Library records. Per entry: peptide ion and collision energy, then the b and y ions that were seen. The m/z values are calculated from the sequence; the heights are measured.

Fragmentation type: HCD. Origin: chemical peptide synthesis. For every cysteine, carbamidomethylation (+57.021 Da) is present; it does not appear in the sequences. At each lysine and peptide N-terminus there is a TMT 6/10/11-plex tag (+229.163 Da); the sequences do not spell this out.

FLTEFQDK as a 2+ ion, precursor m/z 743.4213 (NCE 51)
376.276 <34> "y1";
377.239 <100> "b1";
490.323 <36> "b2";
491.303 <9> "y2";
591.370 <17> "b3";
619.361 <3> "y3";
720.413 <10> "b4";
766.430 <2> "y4"

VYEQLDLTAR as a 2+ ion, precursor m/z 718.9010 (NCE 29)
175.119 <49> "y1";
246.156 <3> "y2";
329.239 <36> "b1";
347.204 <3> "y3";
460.288 <95> "y4";
492.302 <12> "b2";
621.345 <18> "b3";
688.399 <4> "y6";
749.403 <5> "b4";
816.457 <13> "y7";
862.487 <4> "b5";
945.500 <11> "y8";
977.514 <100> "b6";
1090.598 <11> "b7";
1108.563 <56> "y9";
1191.646 <11> "b8"

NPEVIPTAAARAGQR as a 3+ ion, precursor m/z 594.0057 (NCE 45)
175.119 <43> "y1";
303.178 <2> "y2";
329.691 <2> "y6^2+";
344.213 <76> "b1";
360.199 <5> "y3";
400.728 <3> "y8^2+";
431.236 <14> "y4";
441.266 <5> "b2";
451.252 <1> "y9^2+";
499.778 <23> "y10^2+";
556.320 <6> "y11^2+";
570.308 <100> "b3";
605.854 <4> "y12^2+";
669.377 <52> "b4";
670.376 <16> "y13^2+";
718.902 <11> "y14^2+";
729.411 <2> "y7";
782.461 <12> "b5";
800.449 <4> "y8";
901.496 <4> "y9";
980.561 <5> "b7";
998.549 <25> "y10";
1051.599 <4> "b8";
1111.633 <4> "y11";
1193.673 <5> "b10";
1210.702 <2> "y12"

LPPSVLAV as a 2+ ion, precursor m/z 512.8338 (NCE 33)
118.086 <6> "y1";
189.123 <18> "y2";
302.207 <2> "y3";
343.254 <11> "b1";
440.307 <2> "b2";
624.392 <25> "b4";
723.460 <100> "b5";
836.544 <15> "b6";
907.581 <3> "b7"

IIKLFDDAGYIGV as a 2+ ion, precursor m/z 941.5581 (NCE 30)
175.108 <1> "y2";
288.192 <3> "y3";
343.254 <4> "b1";
456.338 <2> "b2";
594.891 <21> "b6^2+";
652.405 <36> "b7^2+";
687.924 <10> "b8^2+";
716.434 <44> "b9^2+";
797.966 <100> "b10^2+";
813.596 <2> "b3";
854.508 <48> "b11^2+";
883.019 <19> "b12^2+";
926.680 <2> "b4";
1073.749 <1> "b5";
1188.776 <2> "b6";
1303.803 <2> "b7";
1374.840 <2> "b8";
1431.861 <2> "b9";
1594.925 <2> "b10"

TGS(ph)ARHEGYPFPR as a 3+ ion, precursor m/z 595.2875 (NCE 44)
175.119 <100> "y1";
210.124 <4> "y3^2+";
258.650 <3> "y4^2+";
272.172 <55> "y2";
331.218 <26> "b1";
388.239 <16> "b2";
419.240 <9> "y3";
516.293 <72> "y4";
615.312 <13> "y10^2+";
679.356 <17> "y5";
736.378 <76> "y6";
865.420 <45> "y7";
1002.479 <34> "y8"

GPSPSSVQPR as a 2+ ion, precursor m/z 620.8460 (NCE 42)
175.119 <43> "y1";
272.172 <72> "y2";
287.192 <76> "b1";
385.711 <5> "y7^2+";
400.230 <14> "y3";
471.276 <70> "b3";
586.331 <10> "y5";
655.361 <27> "b5";
673.363 <10> "y6";
742.393 <100> "b6";
770.416 <54> "y7";
841.462 <56> "b7";
857.448 <13> "y8";
954.500 <54> "y9";
969.520 <38> "b8"

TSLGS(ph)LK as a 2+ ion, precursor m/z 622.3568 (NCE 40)
331.218 <45> "b1";
376.276 <100> "y1";
418.250 <51> "b2";
457.251 <20> "y6^2+";
489.360 <46> "y2";
531.334 <33> "b3";
588.355 <19> "b4"

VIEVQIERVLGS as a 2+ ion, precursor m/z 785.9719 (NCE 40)
163.071 <2> "y2";
329.239 <100> "b1";
442.323 <34> "b2";
531.325 <33> "y5";
571.365 <82> "b3";
598.864 <35> "b8^2+";
648.398 <9> "b9^2+";
660.367 <9> "y6";
670.434 <49> "b4";
704.940 <7> "b10^2+";
733.451 <6> "b11^2+";
773.452 <9> "y7";
798.492 <72> "b5";
901.510 <12> "y8";
911.576 <16> "b6";
1000.579 <38> "y9";
1040.619 <15> "b7";
1129.621 <25> "y10";
1242.705 <50> "y11"